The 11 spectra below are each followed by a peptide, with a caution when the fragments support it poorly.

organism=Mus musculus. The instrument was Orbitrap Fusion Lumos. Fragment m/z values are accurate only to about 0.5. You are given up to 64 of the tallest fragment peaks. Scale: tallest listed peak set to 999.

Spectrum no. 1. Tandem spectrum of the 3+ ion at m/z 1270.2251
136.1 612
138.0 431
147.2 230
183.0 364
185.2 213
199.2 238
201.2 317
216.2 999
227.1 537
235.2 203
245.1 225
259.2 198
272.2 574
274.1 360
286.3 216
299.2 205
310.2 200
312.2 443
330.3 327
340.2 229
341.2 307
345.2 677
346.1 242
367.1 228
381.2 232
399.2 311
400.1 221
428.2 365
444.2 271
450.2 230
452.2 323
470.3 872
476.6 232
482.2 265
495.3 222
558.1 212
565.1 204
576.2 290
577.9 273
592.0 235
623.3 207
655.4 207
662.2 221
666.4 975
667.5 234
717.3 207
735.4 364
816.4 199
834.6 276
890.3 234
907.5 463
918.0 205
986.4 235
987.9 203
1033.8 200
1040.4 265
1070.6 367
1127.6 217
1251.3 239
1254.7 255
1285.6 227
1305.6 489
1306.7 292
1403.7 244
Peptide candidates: not identified

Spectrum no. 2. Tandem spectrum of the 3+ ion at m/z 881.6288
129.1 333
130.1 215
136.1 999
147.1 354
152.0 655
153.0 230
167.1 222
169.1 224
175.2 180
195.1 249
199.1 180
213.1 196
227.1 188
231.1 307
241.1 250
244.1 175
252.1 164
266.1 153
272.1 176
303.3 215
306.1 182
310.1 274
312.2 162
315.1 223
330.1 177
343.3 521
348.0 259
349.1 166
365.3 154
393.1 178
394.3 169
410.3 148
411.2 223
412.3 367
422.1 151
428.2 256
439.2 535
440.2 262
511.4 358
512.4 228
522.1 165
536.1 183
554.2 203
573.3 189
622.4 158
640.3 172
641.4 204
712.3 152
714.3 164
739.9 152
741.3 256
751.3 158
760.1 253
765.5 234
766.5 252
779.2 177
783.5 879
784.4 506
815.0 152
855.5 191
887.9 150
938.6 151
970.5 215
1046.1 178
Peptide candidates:
1. EES(+79.97)EDDQNHS(+79.97)DEDNTEVS(+79.97)PVK (98%)
Mass error: +1.0 ppm; Stretches of unproven order: E1-S18, P19-V20
Peak identities:
y1 147.1
y3 343.3
y1-H2O 129.1
y4-H3PO4 412.3
y5-H3PO4 511.4
y6-H3PO4 640.3
y7-H3PO4 741.3
y8-H3PO4 855.5
y9-H3PO4 970.5
y16-H3PO4^2+ 938.6
b2-H2O 241.1
a2 231.1

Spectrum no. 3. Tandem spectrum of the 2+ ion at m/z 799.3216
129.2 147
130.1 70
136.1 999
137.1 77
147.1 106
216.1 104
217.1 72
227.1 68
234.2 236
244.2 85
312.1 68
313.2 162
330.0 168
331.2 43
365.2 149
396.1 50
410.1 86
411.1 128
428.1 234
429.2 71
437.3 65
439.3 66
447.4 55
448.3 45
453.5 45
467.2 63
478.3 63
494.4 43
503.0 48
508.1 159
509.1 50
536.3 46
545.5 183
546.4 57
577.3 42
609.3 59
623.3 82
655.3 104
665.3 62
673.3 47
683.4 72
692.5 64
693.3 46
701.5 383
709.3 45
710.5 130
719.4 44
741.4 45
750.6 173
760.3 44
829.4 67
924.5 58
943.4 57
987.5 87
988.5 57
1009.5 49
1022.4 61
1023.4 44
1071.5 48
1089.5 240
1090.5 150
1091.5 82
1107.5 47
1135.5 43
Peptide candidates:
1. SRS(+79.97)PS(+79.97)TESQLMSK (70%)
2. SRS(+79.97)PST(+79.97)ESQLMSK (20%)
Localization is not certain.
Peak identities (top candidate):
y1 147.1
y2 234.2
y3 365.2
y4 478.3
b2 244.2
b3 411.1
b4 508.1
y1-H2O 129.2
y10-H3PO4 1089.5
b2-NH3 227.1
b3-H3PO4 313.2
b4-H3PO4 410.1
b5-H3PO4 577.3
b9-H3PO4 1022.4
b10-H3PO4 1135.5
a2 or y2-H2O 216.1
y10-H3PO4^2+ or y9^2+ 545.5
p-H3PO4^2+ 750.6
b4 isotope 509.1
b9-H3PO4 isotope 1023.4

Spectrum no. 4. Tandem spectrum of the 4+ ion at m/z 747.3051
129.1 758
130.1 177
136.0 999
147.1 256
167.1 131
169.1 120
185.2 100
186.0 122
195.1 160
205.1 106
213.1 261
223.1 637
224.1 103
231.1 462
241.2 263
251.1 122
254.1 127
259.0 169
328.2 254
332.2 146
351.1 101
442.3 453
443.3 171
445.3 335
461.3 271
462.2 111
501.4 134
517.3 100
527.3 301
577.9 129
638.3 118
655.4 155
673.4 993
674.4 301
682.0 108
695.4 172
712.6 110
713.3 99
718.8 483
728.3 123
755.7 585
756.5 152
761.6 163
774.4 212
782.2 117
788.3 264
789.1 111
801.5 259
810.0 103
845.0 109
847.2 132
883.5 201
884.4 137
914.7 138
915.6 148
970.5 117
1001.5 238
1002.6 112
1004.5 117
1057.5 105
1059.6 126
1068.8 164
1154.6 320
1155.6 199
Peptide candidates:
1. EESYES(+79.97)SGEHES(+79.97)LTMESLKPDEGKK (20%)
2. EESYES(+79.97)S(+79.97)GEHESLTMESLKPDEGKK (15%)
3. EESYESS(+79.97)GEHES(+79.97)LTMESLKPDEGKK (10%)
4. EES(+79.97)YESS(+79.97)GEHESLTMESLKPDEGKK (10%)
5. anything else (45%)
Localization is not certain.
Peak identities (top candidate):
y1 147.1
y3 332.2
y4 461.3
y6 673.4
y7 801.5
y9 1001.5
y9^2+ 501.4
y12^2+ 682.0
b2 259.0
b5 638.3
y1-H2O 129.1
y6-H2O 655.4
y17-H3PO4^2+ 970.5
b2-H2O 241.2
b3-H2O 328.2
a2 231.1
Y immonium 136.0
y4 isotope 462.2
y6 isotope 674.4
y9 isotope 1002.6

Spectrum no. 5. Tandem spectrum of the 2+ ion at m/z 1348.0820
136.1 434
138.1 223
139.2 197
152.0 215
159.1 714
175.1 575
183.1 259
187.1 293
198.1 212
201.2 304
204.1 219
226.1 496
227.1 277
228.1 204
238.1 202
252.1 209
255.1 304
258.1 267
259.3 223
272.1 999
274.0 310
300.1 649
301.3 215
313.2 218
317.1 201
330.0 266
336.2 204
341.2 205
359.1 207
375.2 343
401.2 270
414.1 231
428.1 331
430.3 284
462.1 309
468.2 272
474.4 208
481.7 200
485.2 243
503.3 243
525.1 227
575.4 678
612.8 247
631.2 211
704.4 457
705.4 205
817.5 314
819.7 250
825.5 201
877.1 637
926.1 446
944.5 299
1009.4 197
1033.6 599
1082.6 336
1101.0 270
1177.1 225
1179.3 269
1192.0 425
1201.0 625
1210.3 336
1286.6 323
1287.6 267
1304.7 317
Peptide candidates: unassigned

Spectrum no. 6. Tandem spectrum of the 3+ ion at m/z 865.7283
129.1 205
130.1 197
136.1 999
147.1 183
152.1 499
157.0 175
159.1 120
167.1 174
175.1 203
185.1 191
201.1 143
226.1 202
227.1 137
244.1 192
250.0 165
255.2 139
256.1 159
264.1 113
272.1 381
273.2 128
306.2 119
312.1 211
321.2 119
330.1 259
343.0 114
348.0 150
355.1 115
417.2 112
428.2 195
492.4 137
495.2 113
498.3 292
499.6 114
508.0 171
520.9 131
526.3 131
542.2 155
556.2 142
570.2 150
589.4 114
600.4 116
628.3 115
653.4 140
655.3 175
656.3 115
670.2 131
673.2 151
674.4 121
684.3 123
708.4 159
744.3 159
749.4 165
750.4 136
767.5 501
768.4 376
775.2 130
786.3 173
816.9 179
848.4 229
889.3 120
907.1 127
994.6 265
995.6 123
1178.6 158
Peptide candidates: no peptide assigned

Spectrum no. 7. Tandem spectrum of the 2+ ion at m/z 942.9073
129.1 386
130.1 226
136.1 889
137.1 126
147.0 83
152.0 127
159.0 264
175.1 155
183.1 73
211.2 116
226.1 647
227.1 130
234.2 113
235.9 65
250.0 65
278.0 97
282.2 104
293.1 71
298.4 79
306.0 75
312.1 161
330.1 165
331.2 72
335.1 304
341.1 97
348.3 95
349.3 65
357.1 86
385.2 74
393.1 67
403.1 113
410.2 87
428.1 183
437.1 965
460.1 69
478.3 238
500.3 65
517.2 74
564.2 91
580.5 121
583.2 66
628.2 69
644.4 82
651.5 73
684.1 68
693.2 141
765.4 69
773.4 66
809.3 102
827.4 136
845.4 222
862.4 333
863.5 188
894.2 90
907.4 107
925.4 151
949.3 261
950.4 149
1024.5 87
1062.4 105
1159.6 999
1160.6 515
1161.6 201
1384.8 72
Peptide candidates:
1. S(+79.97)MSDPKPLSPTADESSR (75%)
2. SMS(+79.97)DPKPLSPTADESSR (20%)
Localization is not certain.
Peak identities (top candidate):
y1 175.1
y4 478.3
y7 765.4
y8 862.4
y9 949.3
y10 1062.4
y11 1159.6
y11^2+ 580.5
y12^2+ 644.4
y13 1384.8
y13^2+ 693.2
y4-H2O 460.1
y8-NH3 845.4
b4-H3PO4 403.1
b5-H3PO4 500.3
b6-H3PO4 628.2
b9-H3PO4 925.4
p-H3PO4^2+ 894.2
y8 isotope 863.5
y9 isotope 950.4
y11 isotope 1160.6

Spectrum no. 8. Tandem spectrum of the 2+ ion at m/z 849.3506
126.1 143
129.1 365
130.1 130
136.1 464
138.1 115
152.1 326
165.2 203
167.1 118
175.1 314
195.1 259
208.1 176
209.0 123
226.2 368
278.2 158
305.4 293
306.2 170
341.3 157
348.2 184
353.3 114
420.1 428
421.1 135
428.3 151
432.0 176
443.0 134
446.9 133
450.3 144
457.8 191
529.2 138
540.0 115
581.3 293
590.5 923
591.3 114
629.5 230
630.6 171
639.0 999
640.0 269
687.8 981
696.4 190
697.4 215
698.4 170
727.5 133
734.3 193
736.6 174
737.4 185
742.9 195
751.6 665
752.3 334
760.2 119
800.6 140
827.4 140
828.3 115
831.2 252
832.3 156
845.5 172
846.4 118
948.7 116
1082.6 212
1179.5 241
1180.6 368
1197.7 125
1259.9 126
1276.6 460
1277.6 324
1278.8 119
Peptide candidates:
1. KPPPPAS(+79.97)PGSS(+79.97)DSSAR (60%)
2. KPPPPAS(+79.97)PGS(+79.97)SDSSAR (30%)
Localization is not certain.
Peak identities (top candidate):
y1 175.1
b2 226.2
y9-H3PO4 845.5
y14-H3PO4^2+ 687.8
b2-H2O 208.1
y4 or b4 420.1
y12-H3PO4 or b12-H3PO4 1180.6
p-H3PO4^2+ 800.6

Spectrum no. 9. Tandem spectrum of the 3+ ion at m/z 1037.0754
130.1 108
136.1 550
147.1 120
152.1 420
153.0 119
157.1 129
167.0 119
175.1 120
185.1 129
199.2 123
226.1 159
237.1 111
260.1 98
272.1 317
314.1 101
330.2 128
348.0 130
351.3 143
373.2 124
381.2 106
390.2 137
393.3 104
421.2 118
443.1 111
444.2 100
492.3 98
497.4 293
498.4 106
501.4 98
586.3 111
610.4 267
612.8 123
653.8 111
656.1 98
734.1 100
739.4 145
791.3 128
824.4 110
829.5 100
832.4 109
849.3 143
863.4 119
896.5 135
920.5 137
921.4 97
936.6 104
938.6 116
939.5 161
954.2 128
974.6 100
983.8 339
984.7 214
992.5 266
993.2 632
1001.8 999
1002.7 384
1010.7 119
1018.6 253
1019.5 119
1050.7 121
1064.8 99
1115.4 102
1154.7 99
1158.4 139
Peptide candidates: no peptide assigned

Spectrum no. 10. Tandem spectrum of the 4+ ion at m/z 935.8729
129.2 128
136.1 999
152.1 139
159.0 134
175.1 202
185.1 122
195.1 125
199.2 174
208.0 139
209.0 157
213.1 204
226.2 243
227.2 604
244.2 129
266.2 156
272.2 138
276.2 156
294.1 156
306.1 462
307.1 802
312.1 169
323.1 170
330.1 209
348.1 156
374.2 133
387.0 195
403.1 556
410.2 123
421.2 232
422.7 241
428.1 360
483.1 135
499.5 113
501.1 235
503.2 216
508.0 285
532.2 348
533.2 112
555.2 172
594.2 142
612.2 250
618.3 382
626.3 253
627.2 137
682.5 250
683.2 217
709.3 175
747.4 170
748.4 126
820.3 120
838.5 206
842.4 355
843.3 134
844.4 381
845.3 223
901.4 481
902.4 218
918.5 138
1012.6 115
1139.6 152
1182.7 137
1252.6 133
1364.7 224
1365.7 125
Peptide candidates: none found

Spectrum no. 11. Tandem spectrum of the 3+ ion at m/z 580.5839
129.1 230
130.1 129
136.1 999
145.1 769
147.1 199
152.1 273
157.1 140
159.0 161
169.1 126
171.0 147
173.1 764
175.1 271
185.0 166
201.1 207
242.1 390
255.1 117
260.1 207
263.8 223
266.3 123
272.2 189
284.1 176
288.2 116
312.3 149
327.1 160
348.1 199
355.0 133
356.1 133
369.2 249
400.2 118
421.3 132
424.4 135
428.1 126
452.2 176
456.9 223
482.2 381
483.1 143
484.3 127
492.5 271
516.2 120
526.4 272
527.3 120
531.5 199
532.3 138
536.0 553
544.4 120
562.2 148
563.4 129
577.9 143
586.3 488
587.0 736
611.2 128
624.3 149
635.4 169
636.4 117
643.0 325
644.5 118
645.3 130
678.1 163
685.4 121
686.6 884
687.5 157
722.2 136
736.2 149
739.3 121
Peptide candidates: unassigned